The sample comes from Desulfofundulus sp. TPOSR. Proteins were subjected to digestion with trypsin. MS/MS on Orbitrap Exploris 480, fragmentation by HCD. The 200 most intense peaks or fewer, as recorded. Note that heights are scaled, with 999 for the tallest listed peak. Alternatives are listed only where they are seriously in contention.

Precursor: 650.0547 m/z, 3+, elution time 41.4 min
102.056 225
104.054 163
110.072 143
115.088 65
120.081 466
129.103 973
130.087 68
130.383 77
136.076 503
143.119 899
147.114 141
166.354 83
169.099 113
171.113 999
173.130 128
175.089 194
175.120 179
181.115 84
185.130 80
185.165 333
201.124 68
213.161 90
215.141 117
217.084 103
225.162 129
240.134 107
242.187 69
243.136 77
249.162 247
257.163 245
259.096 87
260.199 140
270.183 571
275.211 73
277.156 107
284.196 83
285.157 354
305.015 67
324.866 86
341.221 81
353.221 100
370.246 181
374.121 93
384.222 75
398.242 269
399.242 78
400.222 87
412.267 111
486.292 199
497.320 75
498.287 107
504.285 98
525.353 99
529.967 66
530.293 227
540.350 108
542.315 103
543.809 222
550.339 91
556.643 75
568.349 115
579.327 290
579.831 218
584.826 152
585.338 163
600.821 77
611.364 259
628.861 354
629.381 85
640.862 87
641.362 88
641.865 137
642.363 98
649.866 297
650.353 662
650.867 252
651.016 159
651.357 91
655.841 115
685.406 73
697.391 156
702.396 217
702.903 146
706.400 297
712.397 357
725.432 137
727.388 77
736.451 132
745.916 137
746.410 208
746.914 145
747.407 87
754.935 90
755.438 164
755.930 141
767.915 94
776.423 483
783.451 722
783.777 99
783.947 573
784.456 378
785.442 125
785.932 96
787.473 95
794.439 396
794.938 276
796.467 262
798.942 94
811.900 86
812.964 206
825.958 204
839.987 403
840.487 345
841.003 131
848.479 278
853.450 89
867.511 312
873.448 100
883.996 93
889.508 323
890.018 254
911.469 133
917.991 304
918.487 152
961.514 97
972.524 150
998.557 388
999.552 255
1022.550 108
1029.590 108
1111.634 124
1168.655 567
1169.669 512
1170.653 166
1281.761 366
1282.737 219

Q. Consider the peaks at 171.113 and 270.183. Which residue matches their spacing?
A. Delta = 99.070; match: valine (V) (residue mass 99.068).

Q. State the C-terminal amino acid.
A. K = lysine.

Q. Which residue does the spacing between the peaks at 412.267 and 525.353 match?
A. Measured gap 113.086 versus residue mass 113.084: a match to leucine or isoleucine (L/I).

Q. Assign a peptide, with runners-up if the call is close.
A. AVVLGGGIIGLMAAEALHKK
How sure: 0.99

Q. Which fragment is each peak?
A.
m/z 147.114: y1
m/z 275.211: y2
m/z 412.267: y3
m/z 525.353: y4
m/z 725.432: y6
m/z 796.467: y7
m/z 867.511: y8
m/z 998.557: y9
m/z 1111.634: y10
m/z 1168.655: y11
m/z 584.826: y11++
m/z 1281.761: y12
m/z 641.362: y12++
m/z 754.935: y15++
m/z 783.451: y16++
m/z 839.987: y17++
m/z 889.508: y18++
m/z 171.113: b2
m/z 270.183: b3
m/z 497.320: b6
m/z 129.103: y1-H2O
m/z 130.087: y1-NH3
m/z 745.916: y15-H2O++
m/z 746.410: y15-NH3++
m/z 143.119: a2
m/z 242.187: a3
m/z 284.196: int. GII
m/z 285.157: int. LGGG
m/z 341.221: int. GGII
m/z 102.056: imm E
m/z 104.054: imm M
m/z 110.072: imm H
m/z 641.865: y12++ isotope
m/z 642.363: y12++ 2nd isotope
m/z 746.914: y15-NH3++ isotope
m/z 755.438: y15++ isotope
m/z 783.947: y16++ isotope
m/z 784.456: y16++ 2nd isotope
m/z 840.487: y17++ isotope
m/z 999.552: y9 isotope

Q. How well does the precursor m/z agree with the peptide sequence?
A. Expected m/z 650.0519; deviation +4.3 ppm.

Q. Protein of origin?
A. Pyridine nucleotide-disulphide oxidoreductase (SAMN02745219_02637, A0A1M6JL04, Desulfofundulus thermosubterraneus), residues 149 to 168.

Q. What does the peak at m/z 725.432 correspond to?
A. The peak at m/z 725.432 is the ion y6, which here means the last 6 residues (EALHKK), charge 1+.

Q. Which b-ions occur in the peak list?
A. b2, b3 and b6.